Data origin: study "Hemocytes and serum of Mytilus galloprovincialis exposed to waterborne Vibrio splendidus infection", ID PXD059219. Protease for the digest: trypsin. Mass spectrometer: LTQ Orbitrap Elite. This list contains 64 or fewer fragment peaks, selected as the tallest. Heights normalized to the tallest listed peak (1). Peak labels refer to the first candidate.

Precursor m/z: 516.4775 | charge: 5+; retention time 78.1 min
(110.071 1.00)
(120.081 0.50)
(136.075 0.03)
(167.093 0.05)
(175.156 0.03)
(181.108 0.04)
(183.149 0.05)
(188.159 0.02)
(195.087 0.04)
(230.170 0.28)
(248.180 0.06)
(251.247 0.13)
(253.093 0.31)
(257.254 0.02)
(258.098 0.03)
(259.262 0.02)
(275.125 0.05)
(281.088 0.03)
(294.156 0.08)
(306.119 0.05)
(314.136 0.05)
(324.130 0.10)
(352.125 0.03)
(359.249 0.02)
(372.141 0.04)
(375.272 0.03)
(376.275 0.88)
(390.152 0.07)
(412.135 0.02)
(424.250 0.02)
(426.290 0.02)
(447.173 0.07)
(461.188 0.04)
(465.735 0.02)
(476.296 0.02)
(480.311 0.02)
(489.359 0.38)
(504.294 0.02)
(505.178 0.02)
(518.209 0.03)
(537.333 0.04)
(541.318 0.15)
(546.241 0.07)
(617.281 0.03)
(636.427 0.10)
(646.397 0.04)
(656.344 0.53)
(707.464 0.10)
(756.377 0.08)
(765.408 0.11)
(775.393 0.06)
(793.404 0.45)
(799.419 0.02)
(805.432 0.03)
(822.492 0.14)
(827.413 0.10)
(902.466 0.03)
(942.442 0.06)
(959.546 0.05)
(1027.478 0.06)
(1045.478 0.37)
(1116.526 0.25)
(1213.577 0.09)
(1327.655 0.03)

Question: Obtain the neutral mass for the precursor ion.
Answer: 2577.351 Da, which is the difference m/z − 1.00728 multiplied by 5.

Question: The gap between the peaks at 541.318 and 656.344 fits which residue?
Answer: The observed gap, 115.026, agrees with the residue mass of aspartate (D), 115.027.

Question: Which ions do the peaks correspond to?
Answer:
- 376.275: y1 +K[+229.1629]
- 489.359: y2 +L
- 636.427: y3 +F
- 707.464: y4 +A
- 822.492: y5 +D
- 959.546: y6 +H
- 426.290: b2 +[+229.1629]-PV
- 541.318: b3 +D
- 656.344: b4 +D
- 793.404: b5 +H
- 465.735: b6++ +H
- 1116.526: b8 +DA
- 1213.577: b9 +P
- 359.249: y1-NH3
- 775.393: b5-H2O
- 1027.478: b7-H2O
- 765.408: a5
- 167.093: internal GH-CO
- 195.087: internal GH
- 253.093: internal DH
- 275.125: internal HH
- 294.156: internal VGH
- 324.130: internal HDA
- 390.152: internal DHH
- 447.173: internal GHHD
- 461.188: internal HHDA
- 504.294: internal PIVGH
- 505.178: internal DDHH
- 110.071: imm(H)
- 120.081: imm(F)
- 230.170: cleaved tag

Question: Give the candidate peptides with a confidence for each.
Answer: [+229.1629]-PVDDHHDAPIVGHHDAFLK[+229.1629]
Match confidence: 0.99

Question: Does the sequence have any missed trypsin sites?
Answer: No.

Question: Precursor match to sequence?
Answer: Expected m/z 516.4772; deviation +0.7 ppm.